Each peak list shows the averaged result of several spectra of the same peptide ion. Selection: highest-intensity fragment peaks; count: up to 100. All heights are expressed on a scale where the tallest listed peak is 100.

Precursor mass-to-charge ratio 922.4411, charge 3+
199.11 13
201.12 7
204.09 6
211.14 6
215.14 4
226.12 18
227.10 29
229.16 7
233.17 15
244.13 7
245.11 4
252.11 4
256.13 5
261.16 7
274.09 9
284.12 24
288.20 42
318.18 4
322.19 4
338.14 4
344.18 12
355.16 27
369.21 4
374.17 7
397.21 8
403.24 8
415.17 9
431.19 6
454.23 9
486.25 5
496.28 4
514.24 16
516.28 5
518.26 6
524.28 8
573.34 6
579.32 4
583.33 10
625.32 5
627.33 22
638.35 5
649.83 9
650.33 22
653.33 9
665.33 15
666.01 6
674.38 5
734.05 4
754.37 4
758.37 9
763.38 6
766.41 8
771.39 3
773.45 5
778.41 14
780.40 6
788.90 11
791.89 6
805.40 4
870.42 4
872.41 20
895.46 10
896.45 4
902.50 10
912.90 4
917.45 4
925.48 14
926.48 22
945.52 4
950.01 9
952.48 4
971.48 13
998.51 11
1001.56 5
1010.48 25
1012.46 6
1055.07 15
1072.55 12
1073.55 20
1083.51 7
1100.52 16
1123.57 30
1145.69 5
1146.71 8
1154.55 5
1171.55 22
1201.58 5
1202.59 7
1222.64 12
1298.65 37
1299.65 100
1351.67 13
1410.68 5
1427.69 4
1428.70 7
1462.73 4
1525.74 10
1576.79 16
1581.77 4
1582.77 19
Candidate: AHY[Nitro]VLM[Oxidation]NVEAPQEVIDELETTFR
ID confidence: very likely, 90%
Chemical formula: C120H185N31O42S | Calculated monoisotopic mass: 2764.3014 Da | Source protein: Small ribosomal subunit protein bS6 (rpsF, P02358) | Residues: 57-79 | Order taken from the database: A1-A10, P11-Q12, F22-R23
Marked peaks:
mz,ion
1123.57,y9+
1010.48,y8+
1576.79,y13+
1351.67,y11+
1222.64,y10+
788.90,y13++
895.46,y7+
653.33,y5+
524.28,y4+
766.41,y6+
322.19,y2+

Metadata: The biological material was derived from Escherichia coli. Fragmentation by HCD.